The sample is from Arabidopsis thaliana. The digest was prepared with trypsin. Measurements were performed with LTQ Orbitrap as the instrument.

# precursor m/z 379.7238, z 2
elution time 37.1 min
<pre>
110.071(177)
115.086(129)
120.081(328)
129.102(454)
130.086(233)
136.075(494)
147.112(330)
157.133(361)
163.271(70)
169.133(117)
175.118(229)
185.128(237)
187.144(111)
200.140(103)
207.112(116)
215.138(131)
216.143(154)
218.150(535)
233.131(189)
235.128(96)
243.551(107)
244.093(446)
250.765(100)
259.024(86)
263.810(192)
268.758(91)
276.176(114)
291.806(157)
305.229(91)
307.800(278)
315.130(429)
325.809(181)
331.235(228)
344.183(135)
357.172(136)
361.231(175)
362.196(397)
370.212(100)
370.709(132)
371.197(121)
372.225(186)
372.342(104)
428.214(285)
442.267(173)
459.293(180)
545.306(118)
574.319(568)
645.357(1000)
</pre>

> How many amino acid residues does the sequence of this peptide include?
Residues: 7.

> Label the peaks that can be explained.
147.112  y1
218.150  y2
331.235  y3
459.293  y4
574.319  y5
645.357  y6
185.128  b2
428.214  b4
129.102  y1-H2O
130.086  y1-NH3
200.140  y2-H2O
442.267  y4-NH3
157.133  a2
315.130  int. ADQ

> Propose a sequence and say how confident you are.
LADQLAK
Conf.: 0.99

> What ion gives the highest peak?
m/z 645.357 is y6: the last 6 residues (ADQLAK), charge 1+.